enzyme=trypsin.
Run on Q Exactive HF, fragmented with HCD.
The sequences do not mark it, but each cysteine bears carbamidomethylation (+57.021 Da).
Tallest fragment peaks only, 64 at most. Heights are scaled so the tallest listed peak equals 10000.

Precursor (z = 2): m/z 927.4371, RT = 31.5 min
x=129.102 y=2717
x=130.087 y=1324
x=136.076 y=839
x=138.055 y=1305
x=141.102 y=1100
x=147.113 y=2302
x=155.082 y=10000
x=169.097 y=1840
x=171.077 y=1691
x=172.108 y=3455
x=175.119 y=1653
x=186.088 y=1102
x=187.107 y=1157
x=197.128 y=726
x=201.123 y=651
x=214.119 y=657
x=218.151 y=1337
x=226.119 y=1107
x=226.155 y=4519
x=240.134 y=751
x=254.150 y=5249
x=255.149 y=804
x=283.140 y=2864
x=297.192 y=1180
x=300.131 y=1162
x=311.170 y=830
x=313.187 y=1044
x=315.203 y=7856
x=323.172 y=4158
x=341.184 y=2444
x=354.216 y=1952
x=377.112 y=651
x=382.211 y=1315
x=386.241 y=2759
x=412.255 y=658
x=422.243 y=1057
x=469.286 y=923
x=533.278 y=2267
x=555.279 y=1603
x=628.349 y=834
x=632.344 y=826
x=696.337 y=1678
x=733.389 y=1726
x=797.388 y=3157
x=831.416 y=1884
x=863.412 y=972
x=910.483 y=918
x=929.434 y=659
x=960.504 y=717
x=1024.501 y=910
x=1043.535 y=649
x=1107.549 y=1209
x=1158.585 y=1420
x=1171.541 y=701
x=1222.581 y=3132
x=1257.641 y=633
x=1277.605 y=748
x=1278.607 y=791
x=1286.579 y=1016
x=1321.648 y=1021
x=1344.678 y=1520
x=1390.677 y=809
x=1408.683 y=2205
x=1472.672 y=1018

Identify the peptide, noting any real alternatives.
GAPGVSVDM(+15.99)NITYM(+15.99)APAK
Assignment confidence: very strong

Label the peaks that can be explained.
y1-H2O: 129.102
y1-NH3: 130.087
immonium Y: 136.076
y1: 147.113
y2-NH3: 201.123
y2: 218.151
b3: 226.119
APA internal: 240.134
PGV internal: 254.150
b4: 283.140
y3-H2O: 297.192
y3: 315.203
PGVS internal: 341.184
a5: 354.216
DM(+15.99)N internal: 377.112
b5: 382.211
y4: 386.241
y5: 533.278
PGVSVD internal: 555.279
y6-CH4SO: 632.344
y6: 696.337
y7-CH4SO: 733.389
y7: 797.388
y16-CH4SO++: 831.416
y16++: 863.412
y8: 910.483
y10-CH4SO: 1107.549
y10: 1171.541
y11-CH4SO: 1222.581
y11: 1286.579
y12-CH4SO: 1321.648
y13-CH4SO: 1408.683
y13: 1472.672